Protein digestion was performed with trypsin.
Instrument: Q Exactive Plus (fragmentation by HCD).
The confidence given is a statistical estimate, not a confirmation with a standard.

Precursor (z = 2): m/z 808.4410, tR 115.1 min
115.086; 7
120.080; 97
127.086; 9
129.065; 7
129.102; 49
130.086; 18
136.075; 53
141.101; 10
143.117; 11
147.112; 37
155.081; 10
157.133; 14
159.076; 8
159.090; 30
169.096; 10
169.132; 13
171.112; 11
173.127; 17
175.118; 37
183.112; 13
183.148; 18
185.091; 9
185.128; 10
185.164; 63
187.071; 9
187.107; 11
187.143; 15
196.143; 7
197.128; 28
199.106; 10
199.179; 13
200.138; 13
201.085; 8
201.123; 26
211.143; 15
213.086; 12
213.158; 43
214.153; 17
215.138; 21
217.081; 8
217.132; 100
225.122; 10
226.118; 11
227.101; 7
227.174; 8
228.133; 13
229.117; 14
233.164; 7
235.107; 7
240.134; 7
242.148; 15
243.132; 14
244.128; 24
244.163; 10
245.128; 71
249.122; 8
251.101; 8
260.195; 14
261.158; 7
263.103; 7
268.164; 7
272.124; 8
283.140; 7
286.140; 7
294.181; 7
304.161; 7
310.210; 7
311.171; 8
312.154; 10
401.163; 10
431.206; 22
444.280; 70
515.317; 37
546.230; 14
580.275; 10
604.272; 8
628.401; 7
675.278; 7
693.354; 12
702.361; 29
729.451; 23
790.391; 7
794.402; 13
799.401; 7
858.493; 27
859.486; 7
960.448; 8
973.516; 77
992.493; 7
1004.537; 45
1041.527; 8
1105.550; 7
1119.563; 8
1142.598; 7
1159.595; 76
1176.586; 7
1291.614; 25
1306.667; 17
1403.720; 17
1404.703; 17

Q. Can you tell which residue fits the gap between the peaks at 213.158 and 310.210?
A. The observed gap, 97.052, agrees with the residue mass of proline (P), 97.053.

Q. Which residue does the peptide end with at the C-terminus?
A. Lysine (K).

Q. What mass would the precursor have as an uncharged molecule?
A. Mass (neutral) 1614.867 Da, computed as (m/z − 1.00728) × 2.

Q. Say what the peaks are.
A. 120.080 is Imm-F, 973.516 is y(9)+, 1159.595 is y(10)+, 444.280 is y(4)+, 185.164 is a(2)+, 129.102 is y(1)-H2O+, 213.158 is b(2)+, 147.112 is y(1)+, 515.317 is y(5)+, 159.090 is Imm-W, 702.361 is y(12)++, 858.493 is y(8)+, 729.451 is y(7)+, 431.206 is int(PFW), 130.086 is y(1)-NH3+, 1403.720 is y(12)+, 1306.667 is y(11)+, 260.195 is y(2)+, 546.230 is int(PFWN[Deamidated]), 693.354 is y(12)-H2O++, 675.278 is int(PFWN[Deamidated]E), 628.401 is y(6)+, 310.210 is b(3)+

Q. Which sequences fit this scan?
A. VLPFWN[Deamidated]ETIAPSIK (confident, 99%)